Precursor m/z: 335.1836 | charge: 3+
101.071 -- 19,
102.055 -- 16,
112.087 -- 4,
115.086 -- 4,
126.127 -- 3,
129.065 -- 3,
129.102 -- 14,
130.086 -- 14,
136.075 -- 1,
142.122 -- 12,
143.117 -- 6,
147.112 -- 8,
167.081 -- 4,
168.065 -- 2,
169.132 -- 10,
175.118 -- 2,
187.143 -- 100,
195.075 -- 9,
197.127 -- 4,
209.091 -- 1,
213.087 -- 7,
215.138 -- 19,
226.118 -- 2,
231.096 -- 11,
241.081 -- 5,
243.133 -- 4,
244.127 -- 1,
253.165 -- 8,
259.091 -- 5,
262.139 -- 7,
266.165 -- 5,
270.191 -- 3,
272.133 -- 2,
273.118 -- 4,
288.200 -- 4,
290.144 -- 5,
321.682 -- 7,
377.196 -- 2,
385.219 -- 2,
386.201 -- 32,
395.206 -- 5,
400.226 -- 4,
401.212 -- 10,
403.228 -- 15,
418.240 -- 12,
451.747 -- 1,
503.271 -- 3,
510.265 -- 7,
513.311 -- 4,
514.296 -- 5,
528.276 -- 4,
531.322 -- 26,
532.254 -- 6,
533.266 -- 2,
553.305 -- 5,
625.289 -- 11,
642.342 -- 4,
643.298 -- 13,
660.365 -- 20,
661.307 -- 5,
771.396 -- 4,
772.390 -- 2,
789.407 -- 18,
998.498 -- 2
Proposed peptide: TIEELRDK (0.99)
Modified residues: none
Precursor mass error: -5.6 ppm
Matched intensity: 67%
Peak assignments: 147.112 -> y(1) +K, 262.139 -> y(2) +D, 418.240 -> y(3) +R, 531.322 -> y(4) +L, 266.165 -> y(4) 2+, 660.365 -> y(5) +E, 789.407 -> y(6) +E, 395.206 -> y(6) 2+, 451.747 -> y(7) 2+ +I, 215.138 -> b(2) +TI, 129.102 -> y(1)-H2O, 130.086 -> y(1)-NH3, 244.127 -> y(2)-H2O, 400.226 -> y(3)-H2O, 401.212 -> y(3)-NH3, 513.311 -> y(4)-H2O, 514.296 -> y(4)-NH3, 321.682 -> y(5)-H2O 2+, 771.396 -> y(6)-H2O, 386.201 -> y(6)-H2O 2+, 197.127 -> b(2)-H2O, 187.143 -> a(2), 231.096 -> int. EE-CO, 241.081 -> int. EE-H2O, 243.133 -> int. IE, 259.091 -> int. EE, 270.191 -> int. LR, 272.133 -> int. RD, 385.219 -> int. LRD, 528.276 -> int. EELR, 102.055 -> imm(E), 112.087 -> imm(R-NH3)

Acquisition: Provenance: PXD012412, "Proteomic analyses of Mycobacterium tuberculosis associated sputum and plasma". Species listed for the study: Mycobacterium tuberculosis and Homo sapiens. Proteomic survey of sputum and blood plasma from people with active tuberculosis, latent tuberculosis and healthy individuals, aiming to find biomarkers that distinguish infection outcomes. Experimental condition: extract: FASP tryptic digest. The peptides result from digestion with trypsin. The mass spectrometer used was Q Exactive, with HCD as the fragmentation method.